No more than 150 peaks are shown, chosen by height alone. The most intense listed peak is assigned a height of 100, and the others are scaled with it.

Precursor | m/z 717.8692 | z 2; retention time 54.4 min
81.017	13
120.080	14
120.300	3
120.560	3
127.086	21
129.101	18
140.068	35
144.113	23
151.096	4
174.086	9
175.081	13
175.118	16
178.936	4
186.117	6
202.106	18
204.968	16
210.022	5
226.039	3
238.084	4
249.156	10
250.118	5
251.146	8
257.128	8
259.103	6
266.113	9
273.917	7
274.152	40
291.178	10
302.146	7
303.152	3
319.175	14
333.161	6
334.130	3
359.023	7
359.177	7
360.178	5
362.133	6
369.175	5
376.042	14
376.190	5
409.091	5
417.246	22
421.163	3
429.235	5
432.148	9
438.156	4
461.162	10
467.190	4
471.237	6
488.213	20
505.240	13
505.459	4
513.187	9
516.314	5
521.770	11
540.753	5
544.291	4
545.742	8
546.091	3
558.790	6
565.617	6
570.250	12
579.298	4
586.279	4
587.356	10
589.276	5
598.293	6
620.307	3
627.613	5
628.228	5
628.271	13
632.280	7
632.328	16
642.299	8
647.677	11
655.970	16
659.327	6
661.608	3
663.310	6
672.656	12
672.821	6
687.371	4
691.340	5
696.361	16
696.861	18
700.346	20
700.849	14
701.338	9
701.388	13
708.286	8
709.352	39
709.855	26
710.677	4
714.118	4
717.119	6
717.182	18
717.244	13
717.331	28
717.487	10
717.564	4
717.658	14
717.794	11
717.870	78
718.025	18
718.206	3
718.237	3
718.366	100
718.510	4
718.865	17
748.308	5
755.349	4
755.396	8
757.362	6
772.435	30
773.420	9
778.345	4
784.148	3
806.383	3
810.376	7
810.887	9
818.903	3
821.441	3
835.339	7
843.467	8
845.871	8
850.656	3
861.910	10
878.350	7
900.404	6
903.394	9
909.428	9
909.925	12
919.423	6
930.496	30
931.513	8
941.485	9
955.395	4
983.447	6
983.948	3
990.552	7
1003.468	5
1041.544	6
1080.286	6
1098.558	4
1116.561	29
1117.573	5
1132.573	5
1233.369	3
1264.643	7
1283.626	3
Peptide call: K[+43.0058]FGESAANAVLER (fairly confident, 85%) or something else (doubtful, 15%)
Modified residues: carbamylation on K1 | Theoretical neutral mass: 1433.7263 Da | Error: -1.7 ppm | Backbone bonds with an ion: 11 of 12
Fragment ions:
717.870  p^2
709.352  p-NH3^2
930.496  y9
772.435  y7
1116.561  y11
709.855  p-NH3^2 iso1
144.113  a1
417.246  y3
488.213  b4-NH3
175.118  y1
632.328  y12^2
319.175  b2
120.080  Imm-F
701.388  y6
505.240  b4
521.770  y10-NH3^2
587.356  y5
291.178  a2
843.467  y8
755.396  y7-NH3
359.177  b3-NH3
302.146  b2-NH3
1041.544  y10-H2O
663.310  b6
558.790  y11^2
919.423  b9
1117.573  y11 iso1
516.314  y4
376.190  b3
1098.558  y11-H2O
303.152  b2-NH3 iso1

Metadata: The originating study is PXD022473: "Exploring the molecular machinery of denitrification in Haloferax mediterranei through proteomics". The sample is from Haloferax mediterranei ATCC 33500. Conditions of this sample: strain: R-4 (ATCC 33500); material: membrane fraction (detergent micelles); genotype: wild type; treatment: anaerobic with 50 mM nitrate (denitrifying); time: 6 days anaerobic incubation; medium: 20% salt water with 0.5% yeast extract; extract: Triton X-100 solubilised membrane proteins; method: reversed-phase peptide LC, positive ESI QTOF, Auto MS/MS. Proteins were subjected to digestion with trypsin. Fragmentation mode: CID.